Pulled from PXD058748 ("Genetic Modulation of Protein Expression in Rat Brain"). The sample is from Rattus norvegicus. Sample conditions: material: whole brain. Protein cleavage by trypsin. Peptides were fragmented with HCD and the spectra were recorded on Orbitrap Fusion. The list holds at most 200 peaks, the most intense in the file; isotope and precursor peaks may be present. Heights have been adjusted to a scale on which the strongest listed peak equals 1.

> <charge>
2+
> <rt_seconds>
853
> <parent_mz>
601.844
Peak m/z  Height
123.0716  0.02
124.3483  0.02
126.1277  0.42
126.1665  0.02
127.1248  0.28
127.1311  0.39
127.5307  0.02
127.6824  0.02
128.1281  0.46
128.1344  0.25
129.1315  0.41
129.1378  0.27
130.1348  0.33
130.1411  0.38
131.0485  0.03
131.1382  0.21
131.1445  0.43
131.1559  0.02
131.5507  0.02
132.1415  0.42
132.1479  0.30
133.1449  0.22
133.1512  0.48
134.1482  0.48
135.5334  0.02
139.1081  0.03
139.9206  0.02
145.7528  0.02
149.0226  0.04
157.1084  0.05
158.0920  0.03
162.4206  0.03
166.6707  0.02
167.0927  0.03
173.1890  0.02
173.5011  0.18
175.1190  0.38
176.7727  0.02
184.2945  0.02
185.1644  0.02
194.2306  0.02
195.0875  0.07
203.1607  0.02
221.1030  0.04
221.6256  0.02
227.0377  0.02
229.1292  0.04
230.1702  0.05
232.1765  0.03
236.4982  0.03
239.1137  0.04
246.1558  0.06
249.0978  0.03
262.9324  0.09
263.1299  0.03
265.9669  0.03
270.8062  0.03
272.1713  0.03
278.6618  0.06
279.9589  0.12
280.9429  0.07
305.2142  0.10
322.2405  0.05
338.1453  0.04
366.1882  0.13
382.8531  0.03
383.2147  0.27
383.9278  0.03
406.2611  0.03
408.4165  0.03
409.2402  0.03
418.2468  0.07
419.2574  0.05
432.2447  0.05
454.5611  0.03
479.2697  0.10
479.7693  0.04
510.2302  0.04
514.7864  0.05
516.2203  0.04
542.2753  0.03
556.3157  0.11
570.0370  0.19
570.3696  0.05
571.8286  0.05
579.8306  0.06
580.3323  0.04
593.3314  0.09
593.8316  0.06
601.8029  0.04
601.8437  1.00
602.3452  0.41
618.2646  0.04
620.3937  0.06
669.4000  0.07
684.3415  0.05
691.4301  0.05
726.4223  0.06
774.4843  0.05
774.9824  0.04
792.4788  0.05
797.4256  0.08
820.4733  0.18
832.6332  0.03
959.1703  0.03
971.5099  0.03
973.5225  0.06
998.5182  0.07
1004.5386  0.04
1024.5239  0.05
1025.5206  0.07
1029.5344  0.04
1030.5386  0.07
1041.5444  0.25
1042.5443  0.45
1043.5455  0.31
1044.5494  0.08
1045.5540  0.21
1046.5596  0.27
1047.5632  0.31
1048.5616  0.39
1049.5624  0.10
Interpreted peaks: 601.84 prec^2; 133.15 reporter ion; 134.15 reporter ion; 128.13 reporter ion; 131.14 reporter ion; 132.14 reporter ion; 126.13 reporter ion; 602.35 prec^2 isotope; 129.13 reporter ion; 127.13 reporter ion; 175.12 y1; 130.14 reporter ion; 130.13 reporter ion; 132.15 reporter ion; 127.12 reporter ion; 383.21 y3; 129.14 reporter ion; 128.13 reporter ion; 133.14 reporter ion; 131.14 reporter ion; 820.47 b5; 366.19 y3-17; 305.21 tag ion; 479.27 b6^2; 593.33 prec-17^2; 797.43 y7; 620.39 b3; 246.16 y2; 593.83 prec-17^2 isotope; 684.34 y6; 792.48 a5; 691.43 b4; 514.79 b7^2; 157.11 y1-18; 229.13 y2-17; 338.15 int AEH; 479.77 b6^2 isotope; 406.26 b1; 158.09 y1-17
Hits:
- (tmtpro)-TLTAEHAR - 99%
Modified residues: a TMTpro tag on the N-terminus; Molecular formula: C45[13C]7H88N14[15N]2O16; Calculated monoisotopic mass: 1201.6740 Da; From protein: DENN domain-containing protein 11 (Dennd11, Q0PGW2); Order not shown by the fragments: none